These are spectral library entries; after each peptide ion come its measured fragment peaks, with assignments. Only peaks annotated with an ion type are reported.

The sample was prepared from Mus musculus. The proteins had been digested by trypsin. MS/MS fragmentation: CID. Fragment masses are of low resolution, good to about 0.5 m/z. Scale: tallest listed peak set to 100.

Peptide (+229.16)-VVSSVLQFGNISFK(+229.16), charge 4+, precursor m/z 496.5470
305.76 = 19.8 y3++
376.24 = 67.4 y1
377.17 = 8.3 y1 isotope
407.90 = 100.0 b6++
447.91 = 44.1 y6++
471.96 = 27.4 b7++
521.35 = 55.9 y7++
523.23 = 80.0 y2
524.29 = 18.0 y2 isotope
545.45 = 64.4 b8++
585.46 = 97.6 y8++
610.16 = 26.2 y3
701.19 = 41.7 b5
702.28 = 10.1 b5 isotope
730.75 = 20.4 b12++
828.22 = 97.9 y13++
Probability correct: 0.99

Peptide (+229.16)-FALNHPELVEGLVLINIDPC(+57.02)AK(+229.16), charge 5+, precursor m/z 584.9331
352.77 = 58.9 y4++
376.17 = 29.9 y1
447.23 = 29.3 y2
466.64 = 9.8 y6++
523.79 = 44.9 y7++
625.72 = 92.9 b9++
636.86 = 51.7 y9++
704.12 = 17.1 y4
705.19 = 5.9 y4 isotope
719.14 = 18.0 b11++
775.67 = 61.6 b12++
825.15 = 100.0 b13++ or y20+++
881.56 = 27.4 b14++
Probability correct: 0.99

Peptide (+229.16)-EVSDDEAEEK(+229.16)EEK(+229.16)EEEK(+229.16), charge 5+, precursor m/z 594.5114
376.35 = 21.9 y1
458.26 = 11.5 b2
505.25 = 16.0 y2
506.36 = 5.7 y2 isotope
552.60 = 44.3 b8++
560.94 = 100.0 y5++
579.57 = 27.6 y8+++
617.14 = 51.3 b9++
622.56 = 68.4 y9+++
625.30 = 17.0 y6++
665.61 = 92.8 y10+++
736.41 = 12.9 b13+++
775.26 = 11.1 b5
904.27 = 11.2 b6
905.21 = 7.0 b6 isotope
Probability correct: 0.99

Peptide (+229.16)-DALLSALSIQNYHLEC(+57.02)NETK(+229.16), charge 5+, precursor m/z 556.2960
376.22 = 34.2 y1
377.23 = 4.6 y1 isotope
400.80 = 33.9 b6++
457.40 = 100.0 b7++
477.23 = 55.3 y2
478.27 = 9.8 y2 isotope
500.94 = 65.0 b8++
513.22 = 26.9 y10+++
529.20 = 18.4 b3
622.39 = 90.0 y13+++
660.05 = 68.2 y14+++
712.73 = 25.9 y16+++
Probability correct: 0.99